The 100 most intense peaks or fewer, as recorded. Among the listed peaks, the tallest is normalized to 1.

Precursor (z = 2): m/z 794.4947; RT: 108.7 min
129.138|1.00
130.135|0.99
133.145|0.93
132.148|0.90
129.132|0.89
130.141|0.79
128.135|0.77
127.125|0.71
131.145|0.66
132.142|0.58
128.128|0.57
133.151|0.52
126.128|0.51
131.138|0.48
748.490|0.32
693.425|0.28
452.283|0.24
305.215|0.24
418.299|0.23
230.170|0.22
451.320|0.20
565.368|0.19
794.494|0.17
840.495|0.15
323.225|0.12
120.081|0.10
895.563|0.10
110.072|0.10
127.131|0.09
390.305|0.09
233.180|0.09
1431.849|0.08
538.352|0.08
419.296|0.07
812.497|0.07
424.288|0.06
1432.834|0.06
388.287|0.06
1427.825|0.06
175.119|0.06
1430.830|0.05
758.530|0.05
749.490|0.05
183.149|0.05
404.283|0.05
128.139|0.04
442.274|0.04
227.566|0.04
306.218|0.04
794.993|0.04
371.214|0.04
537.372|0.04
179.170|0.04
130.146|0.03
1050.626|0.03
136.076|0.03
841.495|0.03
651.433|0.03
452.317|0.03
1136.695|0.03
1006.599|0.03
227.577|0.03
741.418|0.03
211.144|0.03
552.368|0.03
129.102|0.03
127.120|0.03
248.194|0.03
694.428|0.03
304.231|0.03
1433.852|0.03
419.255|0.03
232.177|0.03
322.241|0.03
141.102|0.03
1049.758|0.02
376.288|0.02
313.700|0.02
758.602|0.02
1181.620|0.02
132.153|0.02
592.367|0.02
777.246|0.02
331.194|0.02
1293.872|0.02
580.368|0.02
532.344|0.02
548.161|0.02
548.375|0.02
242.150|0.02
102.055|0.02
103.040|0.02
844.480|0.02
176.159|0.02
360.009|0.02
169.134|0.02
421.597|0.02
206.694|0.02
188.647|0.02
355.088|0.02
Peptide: [TMTpro]-FIQFPLSK[TMTpro]
Probability correct: 99%
Other contenders: none in contention
Chemical formula: C65[13C]14H124N12[15N]4O17
Calculated monoisotopic mass: 1586.9681 Da
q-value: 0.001
Source protein: Beta-1,3-galactosyl-O-glycosyl-glycoprotein beta-1,6-N-acetylglucosaminyltransferase 3 (GCNT3, O95395)
Location: 119-126
Order not shown by the fragments: none
Fragment ions: Imm-F (120.081); reporter (126.128); reporter (127.120); reporter (127.125); reporter (127.131); reporter (128.128); reporter (128.135); reporter (128.139); reporter (129.132); reporter (129.138); reporter (130.135); reporter (130.141); reporter (130.146); reporter (131.138); reporter (131.145); reporter (132.142); reporter (132.148); reporter (132.153); reporter (133.145); reporter (133.151); tag ion (305.215); tag ion 13C (306.218); a1 (424.288); y1 (451.320); b1 (452.283); a2 (537.372); y2 (538.352); b2 (565.368); y3 (651.433); b3 (693.425); b3 13C (694.428); y4 (748.490); y4 13C (749.490); p++ (794.494); p++ 13C (794.993); a4 (812.497); b4 (840.495); b4 13C (841.495); y5 (895.563); y6-NH3 (1006.599); b6 (1050.626); y7 (1136.695)

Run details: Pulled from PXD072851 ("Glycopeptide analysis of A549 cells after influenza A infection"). Sample details: organism: Homo sapiens; influenza A virus; strain: A549; material: cells; fraction: F14. Digested with trypsin. Fragmentation by HCD.